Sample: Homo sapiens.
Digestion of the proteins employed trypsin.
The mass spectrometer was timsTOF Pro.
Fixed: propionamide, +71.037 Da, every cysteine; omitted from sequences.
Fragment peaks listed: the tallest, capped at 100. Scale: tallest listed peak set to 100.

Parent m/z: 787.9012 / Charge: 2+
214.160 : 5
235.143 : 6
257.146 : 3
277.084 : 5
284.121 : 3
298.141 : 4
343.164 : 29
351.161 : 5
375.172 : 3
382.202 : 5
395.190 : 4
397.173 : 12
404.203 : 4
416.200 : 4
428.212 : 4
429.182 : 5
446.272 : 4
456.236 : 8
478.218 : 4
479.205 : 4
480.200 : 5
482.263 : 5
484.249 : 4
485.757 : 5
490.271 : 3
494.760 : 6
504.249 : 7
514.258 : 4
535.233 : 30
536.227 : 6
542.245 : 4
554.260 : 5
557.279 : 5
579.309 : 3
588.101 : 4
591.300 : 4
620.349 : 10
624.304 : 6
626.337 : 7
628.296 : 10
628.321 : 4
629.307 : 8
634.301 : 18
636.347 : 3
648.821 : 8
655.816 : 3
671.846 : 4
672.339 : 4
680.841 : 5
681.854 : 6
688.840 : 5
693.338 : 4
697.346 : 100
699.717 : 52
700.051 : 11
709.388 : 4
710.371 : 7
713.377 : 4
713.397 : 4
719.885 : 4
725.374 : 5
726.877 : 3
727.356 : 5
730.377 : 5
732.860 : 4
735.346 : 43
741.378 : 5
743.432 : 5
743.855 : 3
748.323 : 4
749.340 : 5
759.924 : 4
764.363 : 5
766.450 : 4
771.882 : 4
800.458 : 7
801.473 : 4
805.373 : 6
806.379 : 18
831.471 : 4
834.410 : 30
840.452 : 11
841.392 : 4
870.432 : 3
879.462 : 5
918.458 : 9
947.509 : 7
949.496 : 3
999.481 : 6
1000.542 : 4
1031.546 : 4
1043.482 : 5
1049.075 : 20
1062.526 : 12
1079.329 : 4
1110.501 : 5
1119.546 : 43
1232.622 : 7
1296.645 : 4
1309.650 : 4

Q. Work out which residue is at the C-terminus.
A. Arginine, written R.

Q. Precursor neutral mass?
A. 1573.788 Da, where the mass equals 2 times (m/z − 1.00728).

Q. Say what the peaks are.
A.
| m/z | ion |
|---|---|
| 343.164 | b3 |
| 456.236 | b4 |
| 535.233 | y4 |
| 628.296 | b6 |
| 634.301 | y5 |
| 671.846 | y12-H2O++ |
| 672.339 | y12-NH3++ |
| 680.841 | y12++ |
| 730.377 | y13++ |
| 735.346 | y6 |
| 741.378 | b7 |
| 834.410 | y7 |
| 840.452 | b8 |
| 947.509 | y8 |
| 1062.526 | y9 |
| 1119.546 | y10 |
| 1232.622 | y11 |

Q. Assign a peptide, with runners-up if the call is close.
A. DVQIGDIVTVGECR (prob. 99%)